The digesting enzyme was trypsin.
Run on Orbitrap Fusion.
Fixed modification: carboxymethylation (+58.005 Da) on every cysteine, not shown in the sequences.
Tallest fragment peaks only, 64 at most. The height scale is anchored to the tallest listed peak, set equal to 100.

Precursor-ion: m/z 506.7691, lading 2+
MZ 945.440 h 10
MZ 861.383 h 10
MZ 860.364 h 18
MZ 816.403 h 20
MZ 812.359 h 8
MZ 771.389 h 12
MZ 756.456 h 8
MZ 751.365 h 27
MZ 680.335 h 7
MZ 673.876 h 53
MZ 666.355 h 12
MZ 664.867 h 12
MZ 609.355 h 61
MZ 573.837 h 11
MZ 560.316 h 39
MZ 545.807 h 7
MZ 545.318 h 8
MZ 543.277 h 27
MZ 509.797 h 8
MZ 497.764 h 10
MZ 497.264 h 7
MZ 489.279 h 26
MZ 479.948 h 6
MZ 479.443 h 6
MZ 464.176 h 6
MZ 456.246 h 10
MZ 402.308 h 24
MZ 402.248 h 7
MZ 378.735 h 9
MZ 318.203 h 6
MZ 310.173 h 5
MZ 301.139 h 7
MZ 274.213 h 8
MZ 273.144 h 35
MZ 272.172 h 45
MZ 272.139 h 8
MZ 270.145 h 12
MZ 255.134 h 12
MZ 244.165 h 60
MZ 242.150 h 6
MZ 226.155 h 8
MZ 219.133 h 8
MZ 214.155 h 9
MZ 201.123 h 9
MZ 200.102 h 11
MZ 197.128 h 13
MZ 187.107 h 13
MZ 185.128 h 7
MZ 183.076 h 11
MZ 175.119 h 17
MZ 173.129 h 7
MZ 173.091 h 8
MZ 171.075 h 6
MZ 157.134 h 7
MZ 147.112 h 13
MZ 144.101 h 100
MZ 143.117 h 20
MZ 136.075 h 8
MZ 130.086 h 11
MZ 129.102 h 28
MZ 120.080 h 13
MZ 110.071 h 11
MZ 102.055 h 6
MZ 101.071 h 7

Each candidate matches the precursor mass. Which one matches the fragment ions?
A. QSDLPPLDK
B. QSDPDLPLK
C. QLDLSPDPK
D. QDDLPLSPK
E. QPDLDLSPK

C.

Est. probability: 98%
Fragment matches: y2 = 244.165; y1-H2O = 129.102; y5 = 543.277; b7-H2O = 751.365; y1 = 147.112; y7 = 771.389; y1-NH3 = 130.086; parent-H2O^2+ = 497.764; y4 = 456.246; a2 = 214.155; y5^2+ = 272.139; y2-H2O = 226.155; a1 = 101.071; b2 = 242.150